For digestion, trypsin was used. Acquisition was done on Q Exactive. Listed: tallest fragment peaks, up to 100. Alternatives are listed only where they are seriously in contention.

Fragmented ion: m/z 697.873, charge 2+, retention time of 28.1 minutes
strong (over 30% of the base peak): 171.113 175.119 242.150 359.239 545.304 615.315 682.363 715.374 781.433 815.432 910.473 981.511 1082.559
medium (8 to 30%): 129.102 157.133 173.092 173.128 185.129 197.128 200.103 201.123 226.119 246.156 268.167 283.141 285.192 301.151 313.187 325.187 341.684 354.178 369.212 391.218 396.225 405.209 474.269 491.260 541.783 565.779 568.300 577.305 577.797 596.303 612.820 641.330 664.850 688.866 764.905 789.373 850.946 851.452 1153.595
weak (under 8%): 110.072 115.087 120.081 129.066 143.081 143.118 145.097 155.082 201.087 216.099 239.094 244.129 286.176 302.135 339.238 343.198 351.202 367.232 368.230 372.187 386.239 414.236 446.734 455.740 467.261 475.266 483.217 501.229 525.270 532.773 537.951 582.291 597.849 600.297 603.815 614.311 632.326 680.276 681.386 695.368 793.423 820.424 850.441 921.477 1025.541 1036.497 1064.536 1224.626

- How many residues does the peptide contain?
  Peptide length = 14 residues.

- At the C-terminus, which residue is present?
  Arginine (R)

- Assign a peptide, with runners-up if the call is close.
    LGAATAEVHADLAR | 99%

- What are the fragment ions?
  110.072 [immonium H], 115.087 [internal-AA-CO], 129.066 [internal-GA], 143.081 [internal-AA], 143.118 [a2], 145.097 [internal-AT-CO], 155.082 [internal-AT-H2O], 157.133 [internal-LA-CO], 171.113 [b2], 173.092 [internal-AT], 175.119 [y1], 185.129 [internal-LA], 200.103 [internal-GAA], 201.087 [internal-AE], 226.119 [internal-AAT-H2O], 242.150 [b3], 244.129 [internal-AAT], 246.156 [y2], 285.192 [a4], 301.151 [internal-GAAT], 302.135 [internal-TAE], 313.187 [b4], 359.239 [y3], 386.239 [a5], 391.218 [y7²⁺], 396.225 [b5-H2O], 414.236 [b5], 446.734 [y8-H2O²⁺], 455.740 [y8²⁺], 467.261 [b6-H2O], 474.269 [y4], 491.260 [y9²⁺], 532.773 [y10-H2O²⁺], 541.783 [y10²⁺], 545.304 [y5], 568.300 [y11-H2O²⁺], 577.305 [y11²⁺], 596.303 [b7-H2O], 603.815 [y12-H2O²⁺], 612.820 [y12²⁺], 614.311 [b7], 632.326 [y13-H2O²⁺], 641.330 [y13²⁺], 682.363 [y6], 688.866 [precursor-H2O²⁺], 695.368 [b8-H2O], 781.433 [y7], 850.441 [b9], 910.473 [y8], 921.477 [b10], 981.511 [y9], 1036.497 [b11], 1082.559 [y10], 1153.595 [y11], 1224.626 [y12]

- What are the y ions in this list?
  y1, y2, y3, y4, y5, y6, y7, y8, y9, y10, y11, y12 and y13.

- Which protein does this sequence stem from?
  Maltokinase (FRAAL5901, Q0RDE3), residues 239 to 252.